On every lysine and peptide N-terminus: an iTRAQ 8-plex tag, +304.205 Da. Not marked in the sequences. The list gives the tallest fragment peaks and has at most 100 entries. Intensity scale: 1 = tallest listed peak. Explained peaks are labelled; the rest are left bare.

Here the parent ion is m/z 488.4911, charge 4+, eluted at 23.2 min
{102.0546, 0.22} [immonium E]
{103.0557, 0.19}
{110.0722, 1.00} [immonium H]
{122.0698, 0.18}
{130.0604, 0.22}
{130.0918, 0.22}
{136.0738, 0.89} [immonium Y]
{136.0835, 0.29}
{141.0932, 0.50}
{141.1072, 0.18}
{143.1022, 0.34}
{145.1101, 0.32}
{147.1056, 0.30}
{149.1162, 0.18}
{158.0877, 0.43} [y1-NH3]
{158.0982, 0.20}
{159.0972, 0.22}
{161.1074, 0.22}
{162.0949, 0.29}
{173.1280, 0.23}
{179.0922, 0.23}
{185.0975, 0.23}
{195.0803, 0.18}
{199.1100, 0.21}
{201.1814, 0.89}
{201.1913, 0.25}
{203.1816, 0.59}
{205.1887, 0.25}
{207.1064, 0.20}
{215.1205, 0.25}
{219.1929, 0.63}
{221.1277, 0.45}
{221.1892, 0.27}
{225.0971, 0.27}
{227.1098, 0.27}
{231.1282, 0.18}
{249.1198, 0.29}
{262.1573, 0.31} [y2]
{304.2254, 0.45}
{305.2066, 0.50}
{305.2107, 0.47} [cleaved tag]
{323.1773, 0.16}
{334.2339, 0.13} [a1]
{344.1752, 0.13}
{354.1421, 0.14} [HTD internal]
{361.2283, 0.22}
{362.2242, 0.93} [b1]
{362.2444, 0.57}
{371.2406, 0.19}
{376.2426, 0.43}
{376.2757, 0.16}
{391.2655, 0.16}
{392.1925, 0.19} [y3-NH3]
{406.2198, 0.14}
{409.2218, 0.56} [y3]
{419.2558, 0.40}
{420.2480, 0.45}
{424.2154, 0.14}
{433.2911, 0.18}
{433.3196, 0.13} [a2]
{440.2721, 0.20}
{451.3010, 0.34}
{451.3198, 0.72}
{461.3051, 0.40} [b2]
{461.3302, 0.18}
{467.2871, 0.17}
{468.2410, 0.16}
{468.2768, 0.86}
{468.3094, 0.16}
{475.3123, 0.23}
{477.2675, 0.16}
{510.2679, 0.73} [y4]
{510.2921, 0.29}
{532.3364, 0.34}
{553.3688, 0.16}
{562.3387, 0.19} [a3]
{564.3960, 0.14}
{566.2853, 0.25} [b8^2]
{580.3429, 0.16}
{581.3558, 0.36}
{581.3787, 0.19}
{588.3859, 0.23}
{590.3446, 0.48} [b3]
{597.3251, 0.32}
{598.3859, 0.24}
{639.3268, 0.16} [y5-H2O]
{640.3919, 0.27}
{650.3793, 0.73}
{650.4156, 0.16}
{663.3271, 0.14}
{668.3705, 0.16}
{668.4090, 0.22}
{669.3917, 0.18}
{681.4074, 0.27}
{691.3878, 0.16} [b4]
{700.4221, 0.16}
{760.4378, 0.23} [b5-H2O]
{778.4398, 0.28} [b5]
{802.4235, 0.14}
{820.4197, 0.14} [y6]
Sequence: GVETSHTDYFTFSR, probability 99%
Modifications: only the fixed ones; Molecular formula: C80[13C]7H127N22[15N]O28; Monoisotopic mass: 1949.9426 Da; Precursor error: -3.7 ppm; Bond coverage: 9 of 13; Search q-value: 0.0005; Protein's organism: Thermococcus eurythermalis; Precursor neutral mass: 1949.935 Da; Residues the ladder does not order: H6-D8, Y9-F10, S13-R14

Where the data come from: Organism of origin: Thermococcus eurythermalis. Conditions of this sample: strain: A501; material: cells; medium: Thermococcales rich medium; time: mid-exponential phase; mixed conditions: pH 4, pH 7 (control), pH 9; genome: CP008887-CP008888. The protein sample was treated with trypsin for digestion. The measurements were made on TripleTOF 5600.